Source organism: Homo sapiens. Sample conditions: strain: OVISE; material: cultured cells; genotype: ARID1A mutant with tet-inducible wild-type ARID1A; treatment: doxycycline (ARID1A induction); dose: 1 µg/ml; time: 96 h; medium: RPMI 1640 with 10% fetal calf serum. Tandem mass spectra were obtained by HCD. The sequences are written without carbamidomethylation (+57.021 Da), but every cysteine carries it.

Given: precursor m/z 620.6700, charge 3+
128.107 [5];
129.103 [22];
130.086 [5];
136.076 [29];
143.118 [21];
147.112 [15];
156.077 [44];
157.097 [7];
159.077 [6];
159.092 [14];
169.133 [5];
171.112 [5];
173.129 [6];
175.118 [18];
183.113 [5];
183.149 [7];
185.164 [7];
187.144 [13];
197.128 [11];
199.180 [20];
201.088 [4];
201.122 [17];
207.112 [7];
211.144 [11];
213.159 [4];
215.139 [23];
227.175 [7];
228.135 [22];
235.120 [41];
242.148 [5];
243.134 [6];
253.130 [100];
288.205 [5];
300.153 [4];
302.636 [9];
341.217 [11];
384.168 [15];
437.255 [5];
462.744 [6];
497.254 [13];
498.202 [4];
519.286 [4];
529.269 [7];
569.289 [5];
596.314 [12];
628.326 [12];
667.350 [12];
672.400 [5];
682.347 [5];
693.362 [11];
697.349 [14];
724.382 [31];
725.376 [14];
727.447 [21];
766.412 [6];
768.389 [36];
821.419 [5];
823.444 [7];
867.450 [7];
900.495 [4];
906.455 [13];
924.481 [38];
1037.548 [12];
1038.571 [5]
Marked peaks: [(156.077, "y1"), (253.130, "y2"), (384.168, "y3"), (497.254, "y4"), (596.314, "y5"), (667.350, "y6"), (724.382, "y7"), (823.444, "y8"), (569.289, "b5"), (697.349, "b6"), (768.389, "b7"), (867.450, "b8"), (924.481, "b9"), (1037.548, "b10"), (235.120, "y2-H2O"), (906.455, "b9-H2O"), (171.112, "a2"), (129.103, "internal-VG-CO"), (157.097, "internal-VG"), (185.164, "internal-IV-CO"), (213.159, "internal-IV"), (215.139, "internal-IE-CO"), (228.135, "internal-AVG"), (242.148, "internal-QI"), (243.134, "internal-IE"), (341.217, "internal-AVGI")]
Sequence: TPQIEQAVGIVGAVIMPH
Estimated confidence: 98%
Monoisotopic mass: 1858.9975 Da; Mass error: -5.0 ppm; Intensity explained: 59%; Bonds covered: 13 of 17; Protein match: Natural resistance-associated macrophage protein 2 (SLC11A2, P49281); Protein positions: 250-267